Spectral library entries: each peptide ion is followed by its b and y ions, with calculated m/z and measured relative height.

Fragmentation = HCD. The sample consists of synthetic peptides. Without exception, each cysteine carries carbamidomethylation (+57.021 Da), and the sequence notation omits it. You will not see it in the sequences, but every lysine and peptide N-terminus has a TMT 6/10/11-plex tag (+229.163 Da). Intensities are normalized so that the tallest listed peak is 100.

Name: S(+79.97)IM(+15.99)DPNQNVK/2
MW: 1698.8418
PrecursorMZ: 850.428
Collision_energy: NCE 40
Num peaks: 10
376.2757 100 y1
397.1686 29 b1
475.3441 34 y2
510.2526 2 b2
589.3871 29 y3
717.4457 15 y4
772.3150 3 b4
831.4886 9 y5
928.5413 95 y6
1043.5682 7 y7

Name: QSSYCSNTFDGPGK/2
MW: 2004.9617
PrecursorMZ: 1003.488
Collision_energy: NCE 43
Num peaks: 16
358.2288 62 b1
376.2757 27 y1
433.2972 7 y2
445.2608 30 b2
530.3500 28 y3
532.2928 33 b3
587.3714 100 y4
695.3562 14 b4
702.3984 9 y5
849.4668 4 y6
855.3868 10 b5
942.4188 4 b6
950.5145 3 y7
1056.4618 8 b7
1157.5094 2 b8
1419.6049 3 b10

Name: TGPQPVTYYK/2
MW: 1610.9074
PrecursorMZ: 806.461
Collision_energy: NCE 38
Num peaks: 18
331.2179 86 b1
376.2757 84 y1
388.2393 69 b2
485.2921 12 b3
539.3391 62 y2
613.3507 100 b4
702.4024 37 y3
710.4034 8 b5
803.4501 44 y4
809.4719 22 b6
902.5185 6 y5
910.5195 12 b7
999.5712 59 y6
1073.5829 7 b8
1127.6299 2 y7
1224.6826 4 y8
1236.6462 4 b9
1281.7041 8 y9

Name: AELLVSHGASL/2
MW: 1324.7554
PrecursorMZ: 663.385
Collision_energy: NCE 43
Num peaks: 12
110.0706 100 immonium H
132.1019 2 y1
219.1339 7 y2
301.2073 7 b1
430.2499 22 b2
484.2514 3 y5
490.2923 3 b7++
518.8030 7 b8++
543.3340 33 b3
656.4180 36 b4
755.4865 16 b5
842.5185 15 b6

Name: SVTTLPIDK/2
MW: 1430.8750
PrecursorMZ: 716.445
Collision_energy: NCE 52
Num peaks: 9
317.2022 100 b1
376.2757 39 y1
416.2707 35 b2
491.3027 10 y2
517.3184 37 b3
604.3867 3 y3
618.3660 15 b4
701.4395 8 y4
731.4501 2 b5

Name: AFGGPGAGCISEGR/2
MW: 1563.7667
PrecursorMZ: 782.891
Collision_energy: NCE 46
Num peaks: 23
175.1190 52 y1
232.1404 73 y2
301.2073 100 b1
361.1830 8 y3
448.2150 15 y4
448.2757 33 b2
505.2972 36 b3
561.2991 14 y5
562.3187 83 b4
659.3714 3 b5
716.3929 46 b6
721.3298 3 y6
778.3512 7 y7
787.4300 17 b7
844.4515 18 b8
849.3883 5 y8
906.4098 5 y9
1003.4626 6 y10
1004.4821 6 b9
1060.4840 3 y11
1117.5055 5 y12
1264.5739 3 y13
1390.6622 1 b13

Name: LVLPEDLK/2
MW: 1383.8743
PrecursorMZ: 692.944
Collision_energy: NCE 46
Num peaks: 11
343.2543 100 b1
376.2757 24 y1
442.3227 67 b2
489.3598 35 y2
555.4067 18 b3
604.3867 9 y3
733.4293 4 y4
781.5021 1 b5
830.4821 25 y5
896.5291 4 b6
943.5662 4 y6

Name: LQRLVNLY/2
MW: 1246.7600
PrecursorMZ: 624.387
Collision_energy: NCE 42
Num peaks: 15
182.0812 24 y1
295.1652 17 y2
343.2543 64 b1
370.7527 19 b4++
420.2869 22 b5++
453.2638 7 y7++
471.3128 45 b2
477.3083 100 b6++
533.8503 12 b7++
627.4139 14 b3
740.4980 9 b4
777.4617 12 y6
839.5665 14 b5
905.5203 28 y7
953.6094 38 b6